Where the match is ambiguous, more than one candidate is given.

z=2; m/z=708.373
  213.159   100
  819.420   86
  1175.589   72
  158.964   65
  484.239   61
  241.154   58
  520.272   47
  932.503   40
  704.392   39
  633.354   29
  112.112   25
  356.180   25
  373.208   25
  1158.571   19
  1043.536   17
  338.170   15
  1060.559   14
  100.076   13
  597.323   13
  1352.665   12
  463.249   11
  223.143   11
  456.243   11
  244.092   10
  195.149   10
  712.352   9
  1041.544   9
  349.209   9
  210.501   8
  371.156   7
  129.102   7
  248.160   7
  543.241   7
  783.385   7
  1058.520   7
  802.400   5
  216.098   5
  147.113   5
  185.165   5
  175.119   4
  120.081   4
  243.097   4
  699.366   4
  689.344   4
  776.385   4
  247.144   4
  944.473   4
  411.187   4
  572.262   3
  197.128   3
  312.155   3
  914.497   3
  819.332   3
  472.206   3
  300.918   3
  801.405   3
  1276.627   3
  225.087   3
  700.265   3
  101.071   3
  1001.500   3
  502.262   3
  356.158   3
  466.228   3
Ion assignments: {"147.113": "y1+ +K", "248.160": "y2+ +T", "349.209": "y3+ +T", "463.249": "y4+ +N", "520.272": "y5+ +G", "633.354": "y6+ +I", "704.392": "y7+ +A", "819.420": "y8+ +D", "932.503": "y9+ +I", "1060.559": "y10+ +Q", "1175.589": "y11+ +D", "1276.627": "y12+ +T", "241.154": "b2+ +[Delta:H(2)C(2)]-IT", "356.180": "b3+ +D", "484.239": "b4+ +Q", "597.323": "b5+ +I", "712.352": "b6+ +D", "783.385": "b7+ +A", "129.102": "y1-H2O+", "502.262": "y5-H2O+", "801.405": "y8-H2O+", "914.497": "y9-H2O+", "1043.536": "y10-NH3+", "1158.571": "y11-NH3+", "223.143": "b2-H2O+", "338.170": "b3-H2O+", "466.228": "b4-H2O+", "112.112": "a1+", "213.159": "a2+", "456.243": "a4+", "699.366": "precursor-H2O++", "216.098": "internal-NT", "244.092": "internal-DQ", "472.206": "internal-DQID", "101.071": "imm(Q)"}
Best match: [Delta:H(2)C(2)]-ITDQIDAIGNTTK (probable)
Monoisotopic mass: 1414.7304 Da
Intensity explained: 77%
Bond coverage: 12 of 12
From protein: K(+)-insensitive pyrophosphate-energized proton pump (hppA, A0A2K5AQX4)
Position in protein: 448-460
Organism: Candidatus Nitrosocaldus
Order not fixed by the main ion series: none

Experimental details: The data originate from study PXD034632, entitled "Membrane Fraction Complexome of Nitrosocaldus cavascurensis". The sample comes from Candidatus Nitrosocaldus cavascurensis. Conditions of this sample: material: cell membrane fraction; medium: freshwater medium with 1 mM ammonium chloride and 1 mM pyruvate; setting: bioreactor batch culture at 68 °C, pH 7.0; extract: n-dodecyl-beta-D-maltoside solubilized membrane proteins, blue-native PAGE gel bands. Proteins were digested with trypsin. What were the spectra measured on? Q Exactive HF. Multiply charged fragments may be listed at their singly charged m/z, since the data were charge-deconvoluted.